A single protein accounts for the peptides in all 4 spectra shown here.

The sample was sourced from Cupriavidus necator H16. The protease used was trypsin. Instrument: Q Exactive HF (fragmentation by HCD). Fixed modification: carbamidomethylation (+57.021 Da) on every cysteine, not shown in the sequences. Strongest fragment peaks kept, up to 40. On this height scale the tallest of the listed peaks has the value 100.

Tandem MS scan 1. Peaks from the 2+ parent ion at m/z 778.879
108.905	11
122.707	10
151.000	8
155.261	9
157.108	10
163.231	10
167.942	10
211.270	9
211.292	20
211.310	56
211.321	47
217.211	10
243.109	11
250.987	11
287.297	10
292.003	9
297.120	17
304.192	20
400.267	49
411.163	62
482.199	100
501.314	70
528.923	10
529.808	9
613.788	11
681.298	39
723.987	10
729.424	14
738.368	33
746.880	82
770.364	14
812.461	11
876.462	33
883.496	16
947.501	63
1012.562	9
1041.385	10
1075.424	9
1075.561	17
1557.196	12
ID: [Gln->pyro-Glu]-QGGANAQAM[Oxidation]LDTPRK (confident, 99%)
What each peak is:
internal-GAN 243.109
b4 297.120
y3 400.267
b5 411.163
b6 482.199
y4 501.314
b8 681.298
y6 729.424
parent-CH4SO++ 746.880
parent-NH3++ 770.364
y7-CH4SO 812.461
y7 876.462
y8-CH4SO 883.496
y8 947.501
y9 1075.561

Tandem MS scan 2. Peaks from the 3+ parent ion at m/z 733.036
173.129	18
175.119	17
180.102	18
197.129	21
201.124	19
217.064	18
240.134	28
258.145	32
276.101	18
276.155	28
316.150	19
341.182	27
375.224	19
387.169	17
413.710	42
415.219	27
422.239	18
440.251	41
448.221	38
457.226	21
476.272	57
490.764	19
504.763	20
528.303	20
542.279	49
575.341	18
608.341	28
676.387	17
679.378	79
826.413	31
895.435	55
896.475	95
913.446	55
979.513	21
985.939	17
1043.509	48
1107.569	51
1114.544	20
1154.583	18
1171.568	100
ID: VPAATPAAM[Oxidation]SLGAM[Oxidation]YGTVTVEK (fairly confident, 85%) / PVAATPAAM[Oxidation]SLGAM[Oxidation]YGTVTVEK (doubtful, 10%)
What each peak is, taking the likeliest candidate:
internal-SL-CO 173.129
b2 197.129
internal-SL 201.124
internal-PAA 240.134
y2-H2O 258.145
internal-GAM[Oxidation] 276.101
y2 276.155
internal-PAAT 341.182
y3 375.224
internal-PAAM[Oxidation] 387.169
b5-H2O 422.239
b5 440.251
y4 476.272
y5 575.341
b7 608.341
y6 676.387
b8 679.378
b9 826.413
b10-H2O 895.435
y8 896.475
b10 913.446
y9-CH4SO 979.513
y9 1043.509
y11-CH4SO 1107.569
y10 1114.544
b13 1154.583
y11 1171.568

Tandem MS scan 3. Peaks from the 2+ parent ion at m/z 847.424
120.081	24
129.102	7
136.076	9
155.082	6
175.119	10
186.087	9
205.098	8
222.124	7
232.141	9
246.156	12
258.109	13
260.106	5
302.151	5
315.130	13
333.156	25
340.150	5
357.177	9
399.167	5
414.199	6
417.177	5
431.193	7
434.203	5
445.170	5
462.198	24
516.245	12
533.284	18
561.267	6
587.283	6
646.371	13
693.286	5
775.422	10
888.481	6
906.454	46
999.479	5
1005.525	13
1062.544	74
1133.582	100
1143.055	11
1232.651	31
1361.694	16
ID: FGQEVAGVMELGMLGR (confident, 99%)
What each peak is:
imm(F) 120.081
y1 175.119
internal-GQ 186.087
b2 205.098
y2 232.141
internal-QE 258.109
internal-GQE 315.130
b3 333.156
internal-QEV 357.177
internal-GQEV 414.199
internal-GVME 417.177
internal-MELG 431.193
a4 434.203
b4-NH3 445.170
b4 462.198
y5 533.284
b5 561.267
y6 646.371
y8 906.454
y9 1005.525
y10 1062.544
y11 1133.582
y12 1232.651
y13 1361.694

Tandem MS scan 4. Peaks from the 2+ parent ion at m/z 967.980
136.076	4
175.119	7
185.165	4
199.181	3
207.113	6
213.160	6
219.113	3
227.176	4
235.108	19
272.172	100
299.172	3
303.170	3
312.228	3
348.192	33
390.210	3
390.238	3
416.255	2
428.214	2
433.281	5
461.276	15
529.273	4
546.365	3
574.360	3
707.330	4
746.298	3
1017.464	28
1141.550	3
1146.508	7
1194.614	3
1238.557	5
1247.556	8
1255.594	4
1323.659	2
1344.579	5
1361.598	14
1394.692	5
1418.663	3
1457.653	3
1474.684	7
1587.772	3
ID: AYILLNTEPEFDAADPR (confident, 99%)
What each peak is:
imm(Y) 136.076
y1 175.119
internal-IL-CO 199.181
a2 207.113
internal-IL 227.176
b2 235.108
y2 272.172
b3 348.192
internal-YIL 390.238
a4 433.281
b4 461.276
y5 529.273
a5 546.365
b5 574.360
y9 1017.464
y10 1146.508
y11 1247.556
y12-NH3 1344.579
y12 1361.598
y13-NH3 1457.653
y13 1474.684
y14 1587.772

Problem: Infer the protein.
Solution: NADH-quinone oxidoreductase (nuoG, Q0KCS4).

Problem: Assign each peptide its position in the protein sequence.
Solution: FGQEVAGVMELGMLGR (156-171), QGGANAQAMLDTPRK (524-538), AYILLNTEPEFDAADPR (539-555), VPAATPAAMSLGAMYGTVTVEK (753-774).

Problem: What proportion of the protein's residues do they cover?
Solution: The peptides include 70 of the 788 residues of the protein (9%).